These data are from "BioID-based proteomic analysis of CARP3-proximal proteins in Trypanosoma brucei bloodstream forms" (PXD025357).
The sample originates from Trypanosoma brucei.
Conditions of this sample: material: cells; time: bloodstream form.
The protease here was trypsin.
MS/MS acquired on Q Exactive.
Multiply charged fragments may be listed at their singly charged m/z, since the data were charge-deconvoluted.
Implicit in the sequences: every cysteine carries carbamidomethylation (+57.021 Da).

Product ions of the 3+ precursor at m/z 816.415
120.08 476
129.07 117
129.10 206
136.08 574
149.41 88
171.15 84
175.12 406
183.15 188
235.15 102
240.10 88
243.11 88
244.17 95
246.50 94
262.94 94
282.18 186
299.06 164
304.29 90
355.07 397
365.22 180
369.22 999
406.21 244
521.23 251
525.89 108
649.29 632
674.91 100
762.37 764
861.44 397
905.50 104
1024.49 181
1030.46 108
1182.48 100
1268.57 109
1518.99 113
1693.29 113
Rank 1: GVPLATLVMNEGPGSYVLQDSSGR
Probability correct: 90%
Calculated mass: 2446.2162 Da; Explained intensity: 48%; From protein: Uncharacterized protein (Tb11.01.5240, Q382H0); Location: 710-733; Organism: Trypanosoma brucei; Neutral mass: 2446.223 Da
Peak assignments:
- 762.37: y7
- 649.29: y6
- 136.08: immonium Y
- 175.12: y1
- 861.44: y8
- 521.23: y5
- 406.21: y4
- 129.10: a2
- 282.18: int. PLA
- 1024.49: y9